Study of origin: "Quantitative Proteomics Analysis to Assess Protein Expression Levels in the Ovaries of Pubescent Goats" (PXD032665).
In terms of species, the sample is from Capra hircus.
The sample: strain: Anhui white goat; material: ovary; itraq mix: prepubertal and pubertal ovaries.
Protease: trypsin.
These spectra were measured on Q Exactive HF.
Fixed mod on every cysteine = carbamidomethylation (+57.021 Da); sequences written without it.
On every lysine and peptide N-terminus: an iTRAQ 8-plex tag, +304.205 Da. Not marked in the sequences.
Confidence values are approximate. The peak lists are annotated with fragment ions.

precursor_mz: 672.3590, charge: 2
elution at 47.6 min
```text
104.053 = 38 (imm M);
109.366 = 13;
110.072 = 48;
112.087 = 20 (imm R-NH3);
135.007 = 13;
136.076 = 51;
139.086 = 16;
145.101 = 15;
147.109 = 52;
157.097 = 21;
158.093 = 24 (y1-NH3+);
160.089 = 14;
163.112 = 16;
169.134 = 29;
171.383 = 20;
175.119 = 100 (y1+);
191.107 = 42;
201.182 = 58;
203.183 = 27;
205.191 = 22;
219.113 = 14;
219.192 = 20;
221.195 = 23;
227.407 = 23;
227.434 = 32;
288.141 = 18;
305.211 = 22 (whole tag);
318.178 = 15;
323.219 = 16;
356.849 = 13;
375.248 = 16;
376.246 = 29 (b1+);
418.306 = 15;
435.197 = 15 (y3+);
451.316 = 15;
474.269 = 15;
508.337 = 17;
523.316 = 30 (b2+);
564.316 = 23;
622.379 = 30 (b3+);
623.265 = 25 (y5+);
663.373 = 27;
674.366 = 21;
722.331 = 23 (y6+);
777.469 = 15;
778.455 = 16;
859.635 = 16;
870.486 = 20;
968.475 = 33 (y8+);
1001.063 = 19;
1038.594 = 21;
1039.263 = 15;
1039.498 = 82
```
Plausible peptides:
- AFVVGMMER, probability 0.98
Mods: only the fixed ones
Monoisotopic mass: 1342.7044 Da
Mass error: -0.7 ppm
Explained intensity: 28%
Bonds covered: 6 of 8
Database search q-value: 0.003
Measured neutral mass: 1342.703 Da
Residues the ladder does not order: G5-M6, M7-E8